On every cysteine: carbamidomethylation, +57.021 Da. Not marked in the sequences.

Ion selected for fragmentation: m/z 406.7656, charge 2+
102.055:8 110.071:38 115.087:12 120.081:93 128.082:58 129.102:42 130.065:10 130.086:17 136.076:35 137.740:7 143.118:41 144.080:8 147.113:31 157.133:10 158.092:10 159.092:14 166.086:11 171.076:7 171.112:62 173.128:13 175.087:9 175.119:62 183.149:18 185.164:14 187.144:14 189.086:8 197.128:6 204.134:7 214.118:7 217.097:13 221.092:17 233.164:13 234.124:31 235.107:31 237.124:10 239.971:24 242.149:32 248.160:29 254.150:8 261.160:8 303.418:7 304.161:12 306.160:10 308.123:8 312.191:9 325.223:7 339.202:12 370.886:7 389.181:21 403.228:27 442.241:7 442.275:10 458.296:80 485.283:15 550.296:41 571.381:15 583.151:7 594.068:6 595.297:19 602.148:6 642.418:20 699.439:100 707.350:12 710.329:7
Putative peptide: IGALPITK (prob. 99%)
PTMs: none; Molecular formula: C38H69N9O10; Monoisotopic mass: 811.5167 Da; Backbone bonds with an ion: 6 of 7; Source protein: Possible transcriptional regulatory protein (Rv0737, I6Y8K3)
Explained peaks:
  147.113 y1
  248.160 y2
  458.296 y4
  571.381 y5
  642.418 y6
  699.439 y7
  171.112 b2
  242.149 b3
  129.102 y1-H2O
  130.086 y1-NH3
  143.118 a2
  312.191 int PIT
  339.202 int GALP

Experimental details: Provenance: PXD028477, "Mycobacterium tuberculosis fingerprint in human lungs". Species in the dataset: Homo sapiens and Mycobacterium tuberculosis H37Rv. Digestion protease: trypsin. Instrument = Q Exactive HF-X.